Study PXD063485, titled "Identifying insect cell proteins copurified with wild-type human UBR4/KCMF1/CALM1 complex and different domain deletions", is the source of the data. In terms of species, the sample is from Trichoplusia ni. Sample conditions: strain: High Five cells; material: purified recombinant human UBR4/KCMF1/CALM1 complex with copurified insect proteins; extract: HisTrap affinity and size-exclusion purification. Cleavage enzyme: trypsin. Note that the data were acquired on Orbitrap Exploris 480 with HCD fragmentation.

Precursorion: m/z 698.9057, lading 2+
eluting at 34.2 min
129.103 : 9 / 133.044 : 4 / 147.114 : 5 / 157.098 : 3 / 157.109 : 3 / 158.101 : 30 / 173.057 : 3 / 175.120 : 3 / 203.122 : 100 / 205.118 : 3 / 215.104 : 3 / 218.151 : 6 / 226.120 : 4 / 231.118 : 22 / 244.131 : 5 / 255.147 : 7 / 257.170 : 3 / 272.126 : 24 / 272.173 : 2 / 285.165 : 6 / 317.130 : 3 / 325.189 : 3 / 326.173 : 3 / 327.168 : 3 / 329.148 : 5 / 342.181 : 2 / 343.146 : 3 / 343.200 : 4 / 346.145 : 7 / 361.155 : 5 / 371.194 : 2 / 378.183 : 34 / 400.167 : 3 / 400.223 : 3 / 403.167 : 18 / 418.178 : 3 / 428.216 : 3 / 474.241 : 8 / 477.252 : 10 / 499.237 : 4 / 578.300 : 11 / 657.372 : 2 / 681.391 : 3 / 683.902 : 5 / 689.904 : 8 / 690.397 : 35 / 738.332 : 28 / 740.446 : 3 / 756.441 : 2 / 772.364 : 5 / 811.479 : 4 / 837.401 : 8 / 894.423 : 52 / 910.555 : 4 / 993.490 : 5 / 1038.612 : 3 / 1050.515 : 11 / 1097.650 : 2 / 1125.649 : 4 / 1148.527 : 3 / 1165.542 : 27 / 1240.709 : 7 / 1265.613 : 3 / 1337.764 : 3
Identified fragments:
mz,ion
157.11,y1-18
175.12,y1
255.15,y2-17
272.17,y2
342.18,y3-17
657.37,y6
689.90,parent-18^2
690.40,parent-17^2
740.45,b7
756.44,y7
811.48,b8
910.56,b9
1038.61,b10
1097.65,a11
1125.65,b11
1240.71,y12
What it could be:
#1 RSLGNLVAVQSPR | 90%
PTMs: none
Formula: C59H105N21O18
Intensity explained: 15%
Bond coverage: 8 of 12
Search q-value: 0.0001
Protein: Rho GTPase-activating protein 190 isoform X1 (LOC113498072, A0A7E5VZJ4)
Position in protein: 1271-1283
Neutral mass: 1395.797 Da
Order not fixed by the main ion series: S2-L6